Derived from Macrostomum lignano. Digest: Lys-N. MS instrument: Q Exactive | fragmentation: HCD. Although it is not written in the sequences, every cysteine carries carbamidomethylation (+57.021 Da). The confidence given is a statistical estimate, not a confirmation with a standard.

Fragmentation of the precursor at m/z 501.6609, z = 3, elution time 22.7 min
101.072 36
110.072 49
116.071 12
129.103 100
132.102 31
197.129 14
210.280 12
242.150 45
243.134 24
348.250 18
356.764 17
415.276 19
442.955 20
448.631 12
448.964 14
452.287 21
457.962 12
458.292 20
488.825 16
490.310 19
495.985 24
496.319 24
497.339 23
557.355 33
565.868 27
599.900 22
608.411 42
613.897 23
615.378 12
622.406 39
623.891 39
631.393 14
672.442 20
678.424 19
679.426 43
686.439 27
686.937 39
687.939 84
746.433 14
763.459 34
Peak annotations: 101.07 imm Q, 110.07 imm H, 129.10 b2++, 132.10 y1, 242.15 y2-H2O, 243.13 y2-NH3, 488.83 b8-NH3++, 495.99 parent-NH3+++, 496.32 parent-NH3+++ iso1, 497.34 b8++, 557.36 b9-NH3++, 565.87 b9++, 613.90 b10-NH3++, 615.38 y10-NH3++, 622.41 b10++, 623.89 y10++, 679.43 y11-NH3++, 686.44 b11++, 686.94 b11++ iso1, 687.94 y11++, 746.43 y6-NH3, 763.46 y6
Potential peptides:
1) KKTRIIPRHLQL - 99%
PTMs: none
Observed mass: 1501.961 Da
Cleavage: one end was not made by the enzyme